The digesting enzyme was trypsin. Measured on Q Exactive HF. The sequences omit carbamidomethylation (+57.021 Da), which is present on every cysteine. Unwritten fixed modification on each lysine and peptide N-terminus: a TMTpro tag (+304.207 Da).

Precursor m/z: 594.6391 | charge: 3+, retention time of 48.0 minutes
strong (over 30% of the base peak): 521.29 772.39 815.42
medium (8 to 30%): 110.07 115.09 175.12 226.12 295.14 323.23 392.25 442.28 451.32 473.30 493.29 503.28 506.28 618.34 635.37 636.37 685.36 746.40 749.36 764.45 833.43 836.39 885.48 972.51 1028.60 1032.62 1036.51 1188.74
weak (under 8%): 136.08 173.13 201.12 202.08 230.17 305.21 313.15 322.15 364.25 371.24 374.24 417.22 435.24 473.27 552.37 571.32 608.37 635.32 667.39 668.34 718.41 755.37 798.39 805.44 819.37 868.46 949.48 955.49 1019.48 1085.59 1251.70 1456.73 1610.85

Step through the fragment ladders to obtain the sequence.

Precursor at m/z 594.6391 and 3+, hence neutral mass 1780.895 Da.

y series, C-terminal residue first, counted from water plus a proton (19.018):
y1 175.12: +156.10 = R
y2 322.15: +147.03 = M(+15.99)
y3 435.24: +113.09 = L/I
y4 506.28: +71.04 = A
y5 635.32: +129.04 = E
y6 749.36: +114.04 = N
y7 836.39: +87.03 = S
y8 949.48: +113.09 = L/I
y9 1036.51: +87.03 = S
Between the last y ion and the whole peptide (MH+): 745.39 = an unresolved gap

The b series goes from the N-terminus, and its starting value is a proton (1.007):
b1 392.25: +391.24 = S with the terminal +304.21
b2 521.29: +129.04 = E
b3 618.34: +97.05 = P
b4 746.40: +128.06 = Q
b5 833.43: +87.03 = S

Assigned peptide SEPQSLSNEALM[Oxidation]R, theoretical mass 1780.895 Da. Note that the steps do not separate L from I.

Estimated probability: 99%
Peaks accounted for:
- 173.13: internal SL-CO
- 175.12: y1
- 201.12: internal SL
- 202.08: internal SN
- 226.12: internal PQ
- 295.14: internal PQS-H2O
- 305.21: intact tag
- 313.15: internal PQS
- 322.15: y2
- 364.25: a1
- 371.24: y3-CH4SO
- 392.25: b1
- 435.24: y3
- 442.28: y4-CH4SO
- 493.29: a2
- 503.28: b2-H2O
- 506.28: y4
- 521.29: b2
- 571.32: y5-CH4SO
- 618.34: b3
- 635.32: y5
- 685.36: y6-CH4SO
- 718.41: a4
- 746.40: b4
- 749.36: y6
- 772.39: y7-CH4SO
- 805.44: a5
- 815.42: b5-H2O
- 819.37: y7-NH3
- 833.43: b5
- 836.39: y7
- 885.48: y8-CH4SO
- 949.48: y8
- 972.51: y9-CH4SO
- 1019.48: y9-NH3
- 1036.51: y9